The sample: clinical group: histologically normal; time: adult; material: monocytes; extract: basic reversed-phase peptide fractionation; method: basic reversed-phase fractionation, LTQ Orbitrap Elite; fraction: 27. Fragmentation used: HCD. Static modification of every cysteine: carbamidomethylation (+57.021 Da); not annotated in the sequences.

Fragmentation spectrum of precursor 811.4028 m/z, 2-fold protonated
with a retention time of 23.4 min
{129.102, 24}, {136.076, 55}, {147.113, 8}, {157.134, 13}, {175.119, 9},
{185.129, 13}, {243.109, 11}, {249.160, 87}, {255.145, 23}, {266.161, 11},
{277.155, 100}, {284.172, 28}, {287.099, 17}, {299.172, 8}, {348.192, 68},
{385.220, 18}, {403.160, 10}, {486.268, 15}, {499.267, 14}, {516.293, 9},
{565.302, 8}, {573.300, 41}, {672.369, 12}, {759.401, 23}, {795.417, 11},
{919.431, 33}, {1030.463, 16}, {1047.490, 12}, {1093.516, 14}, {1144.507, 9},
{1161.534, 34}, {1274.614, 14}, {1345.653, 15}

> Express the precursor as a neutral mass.
Applying (m/z − 1.00728) × 2 yields 1620.791 Da.

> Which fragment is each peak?
147.11 -> y1 +K; 284.17 -> y2 +H; 385.22 -> y3 +T; 486.27 -> y4 +T; 573.30 -> y5 +S; 672.37 -> y6 +V; 759.40 -> y7 +S; 919.43 -> y8 +C; 1047.49 -> y9 +Q; 1161.53 -> y10 +N; 1274.61 -> y11 +L; 1345.65 -> y12 +A; 277.16 -> b2 +YL; 348.19 -> b3 +A; 129.10 -> y1-H2O; 266.16 -> y2-H2O; 1030.46 -> y9-NH3; 1144.51 -> y10-NH3; 249.16 -> a2; 157.13 -> internal LA-CO; 185.13 -> internal LA; 243.11 -> internal NQ; 299.17 -> internal ALN; 136.08 -> imm. Y

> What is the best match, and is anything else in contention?
  YLALNQCSVSTTHK (very high, 99%)